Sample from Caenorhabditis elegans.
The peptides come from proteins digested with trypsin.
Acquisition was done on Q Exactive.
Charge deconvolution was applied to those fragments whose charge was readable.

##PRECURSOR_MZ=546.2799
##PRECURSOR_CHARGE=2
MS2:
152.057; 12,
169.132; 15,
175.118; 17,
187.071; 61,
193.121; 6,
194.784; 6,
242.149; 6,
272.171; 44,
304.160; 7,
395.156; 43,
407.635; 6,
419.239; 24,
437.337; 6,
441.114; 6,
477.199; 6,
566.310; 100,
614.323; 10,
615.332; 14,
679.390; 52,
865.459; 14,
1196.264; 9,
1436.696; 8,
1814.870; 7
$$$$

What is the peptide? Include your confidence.
EPGEIFFPR
Estimated probability: 99%

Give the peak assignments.
* 175.118 = y1+
* 187.071 = internal GE
* 272.171 = y2+
* 395.156 = b4-H2O+
* 419.239 = y3+
* 566.310 = y4+
* 679.390 = y5+
* 865.459 = y7+

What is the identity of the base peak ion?
What appears at m/z 566.310 is y4+, namely the last 4 residues (FFPR), charge 1+.